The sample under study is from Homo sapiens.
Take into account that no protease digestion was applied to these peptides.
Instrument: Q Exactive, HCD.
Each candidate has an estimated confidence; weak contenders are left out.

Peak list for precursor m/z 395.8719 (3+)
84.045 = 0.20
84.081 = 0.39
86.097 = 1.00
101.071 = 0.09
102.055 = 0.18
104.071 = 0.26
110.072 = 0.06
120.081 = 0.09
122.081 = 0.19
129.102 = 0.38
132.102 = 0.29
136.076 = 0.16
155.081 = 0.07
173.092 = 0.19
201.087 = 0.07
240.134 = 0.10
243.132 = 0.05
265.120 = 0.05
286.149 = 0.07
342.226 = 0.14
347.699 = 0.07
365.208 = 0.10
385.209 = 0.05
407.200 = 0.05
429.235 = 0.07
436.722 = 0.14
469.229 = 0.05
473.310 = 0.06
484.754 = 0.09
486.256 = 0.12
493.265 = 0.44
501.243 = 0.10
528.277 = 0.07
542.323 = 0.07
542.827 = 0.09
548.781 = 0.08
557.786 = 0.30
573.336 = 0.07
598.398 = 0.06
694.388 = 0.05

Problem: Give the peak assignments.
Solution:
imm. L/I	86.10
y7(2+)	493.27
y8(2+)	557.79
y1	132.10
imm. E-H2O	84.05
a2	173.09
imm. E	102.06
imm. Y	136.08
y7-NH3(2+)	484.75
imm. Q	101.07
y8-H2O(2+)	548.78
y6(2+)	429.24
b2	201.09

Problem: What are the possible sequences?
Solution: AEQYRSYRL (firm, 99%)

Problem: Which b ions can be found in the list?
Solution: b2.

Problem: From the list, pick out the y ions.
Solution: y1, y6, y7 and y8.